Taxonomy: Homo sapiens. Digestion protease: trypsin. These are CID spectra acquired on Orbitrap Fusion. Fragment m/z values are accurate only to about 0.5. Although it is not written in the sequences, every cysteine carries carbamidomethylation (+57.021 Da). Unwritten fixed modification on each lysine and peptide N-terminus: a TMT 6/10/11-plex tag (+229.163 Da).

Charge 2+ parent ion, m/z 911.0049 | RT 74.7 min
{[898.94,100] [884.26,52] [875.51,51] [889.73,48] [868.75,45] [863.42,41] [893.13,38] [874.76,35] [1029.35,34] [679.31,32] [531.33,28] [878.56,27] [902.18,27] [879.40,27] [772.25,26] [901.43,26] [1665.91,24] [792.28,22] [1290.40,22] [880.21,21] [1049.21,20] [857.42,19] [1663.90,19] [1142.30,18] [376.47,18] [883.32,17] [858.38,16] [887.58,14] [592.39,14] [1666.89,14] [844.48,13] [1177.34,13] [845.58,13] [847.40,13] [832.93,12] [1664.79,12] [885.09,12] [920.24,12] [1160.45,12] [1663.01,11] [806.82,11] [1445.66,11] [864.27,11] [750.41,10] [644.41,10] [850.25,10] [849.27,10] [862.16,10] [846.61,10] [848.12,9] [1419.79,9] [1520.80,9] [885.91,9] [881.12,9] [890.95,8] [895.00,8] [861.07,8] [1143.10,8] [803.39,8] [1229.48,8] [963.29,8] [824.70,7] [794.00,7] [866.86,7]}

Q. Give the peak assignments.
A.
mz,ion
592.39,y3 +SEK
679.31,y4 +S
792.28,y5 +L
920.24,y6 +Q
1049.21,y7 +E
1177.34,y8 +Q
1290.40,y9 +L
1419.79,y10 +E
1520.80,y11 +T
531.33,b3 +ATE
644.41,b4 +L
772.25,b5 +Q
901.43,b6 +E
1029.35,b7 +Q
1142.30,b8 +L
1229.48,b9 +S
1445.66,b11 +SE
1160.45,y8-17
883.32,b6-18
884.26,b6-17
885.09,b6-17 13C

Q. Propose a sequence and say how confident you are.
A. ATELQEQLSSEK
Est. probability: 0.99